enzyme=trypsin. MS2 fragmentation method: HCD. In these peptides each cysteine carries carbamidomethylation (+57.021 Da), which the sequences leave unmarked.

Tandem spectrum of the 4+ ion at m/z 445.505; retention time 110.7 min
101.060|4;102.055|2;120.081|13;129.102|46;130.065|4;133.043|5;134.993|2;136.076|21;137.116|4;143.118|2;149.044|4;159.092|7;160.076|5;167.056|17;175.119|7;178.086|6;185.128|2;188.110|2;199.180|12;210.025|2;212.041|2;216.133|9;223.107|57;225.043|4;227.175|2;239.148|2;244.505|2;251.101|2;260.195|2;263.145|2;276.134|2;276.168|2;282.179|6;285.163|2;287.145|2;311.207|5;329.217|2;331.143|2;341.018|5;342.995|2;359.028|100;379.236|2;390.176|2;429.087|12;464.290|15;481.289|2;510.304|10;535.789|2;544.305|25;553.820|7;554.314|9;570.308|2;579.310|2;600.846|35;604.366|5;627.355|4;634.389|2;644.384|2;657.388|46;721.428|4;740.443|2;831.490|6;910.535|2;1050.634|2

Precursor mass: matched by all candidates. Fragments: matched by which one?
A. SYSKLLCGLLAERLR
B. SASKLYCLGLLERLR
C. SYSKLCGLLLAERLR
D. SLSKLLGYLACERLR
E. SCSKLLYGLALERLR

Answer: A, SYSKLLCGLLAERLR. Compare the matched b and y ions: 12 for A, 1 for B, 10 for C, 1 for D and 3 for E.

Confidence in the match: secure, 99%
Fragment matches: {"102.055": "immonium E", "133.043": "immonium C(cam)", "136.076": "immonium Y", "175.119": "y1", "185.128": "int. LA", "199.180": "int. LL-CO", "216.133": "int. SK", "223.107": "a2", "227.175": "int. LL", "251.101": "b2", "311.207": "int. SKL-H2O", "329.217": "int. SKL", "331.143": "int. LCG", "379.236": "y6++", "464.290": "y8++", "481.289": "y12+++", "510.304": "y13+++", "535.789": "y9-NH3++", "544.305": "y9++", "579.310": "b5", "600.846": "y10++", "627.355": "y5-NH3", "644.384": "y5", "657.388": "y11++", "721.428": "y12++", "740.443": "y6-NH3", "910.535": "y8-NH3"}